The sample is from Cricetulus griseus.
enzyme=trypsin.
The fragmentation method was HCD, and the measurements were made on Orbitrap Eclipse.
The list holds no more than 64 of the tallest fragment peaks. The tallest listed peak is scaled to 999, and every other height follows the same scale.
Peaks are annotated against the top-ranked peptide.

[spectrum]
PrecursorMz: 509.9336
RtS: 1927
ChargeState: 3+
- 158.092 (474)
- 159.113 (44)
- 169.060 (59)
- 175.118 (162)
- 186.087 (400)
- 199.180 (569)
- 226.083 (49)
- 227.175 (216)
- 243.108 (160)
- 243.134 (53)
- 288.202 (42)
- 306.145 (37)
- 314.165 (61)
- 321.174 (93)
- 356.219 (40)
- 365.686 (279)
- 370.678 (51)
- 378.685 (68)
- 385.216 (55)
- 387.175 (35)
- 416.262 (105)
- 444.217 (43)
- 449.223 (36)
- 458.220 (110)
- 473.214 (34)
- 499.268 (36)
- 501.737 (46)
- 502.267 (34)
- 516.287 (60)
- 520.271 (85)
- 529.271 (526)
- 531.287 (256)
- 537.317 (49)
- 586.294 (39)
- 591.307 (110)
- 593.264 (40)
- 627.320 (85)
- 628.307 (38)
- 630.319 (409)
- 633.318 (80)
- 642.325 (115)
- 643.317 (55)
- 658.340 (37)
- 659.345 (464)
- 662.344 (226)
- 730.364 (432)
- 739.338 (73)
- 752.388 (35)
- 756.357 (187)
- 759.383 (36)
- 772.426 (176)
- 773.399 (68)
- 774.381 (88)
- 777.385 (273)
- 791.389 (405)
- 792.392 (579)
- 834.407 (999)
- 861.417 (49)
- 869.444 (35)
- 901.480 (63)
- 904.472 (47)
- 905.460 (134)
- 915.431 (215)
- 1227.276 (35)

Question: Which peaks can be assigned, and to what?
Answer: 175.118 is y1 +R | 288.202 is y2 +L | 416.262 is y3 +Q | 531.287 is y4 +D | 659.345 is y5 +Q | 772.426 is y6 +L | 901.480 is y7 +E | 385.216 is b3 +KQQ | 499.268 is b4 +N | 627.320 is b5 +Q | 314.165 is b5 2+ | 756.357 is b6 +E | 378.685 is b6 2+ | 869.444 is b7 +L | 158.092 is y1-NH3 | 642.325 is y5-NH3 | 321.174 is y5-H2O 2+ | 739.338 is b6-NH3

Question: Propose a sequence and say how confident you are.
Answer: KQQNQELQDQLR - firm, 99%
Probable second peptide in the scan: LLEAAAQSSK, 2+, precursor 509.28. Ions: 227.175 is b2 | 356.219 is b3 | 520.271 is y5 | 591.307 is y6 | 662.344 is y7 | 791.389 is y8 | 904.472 is y9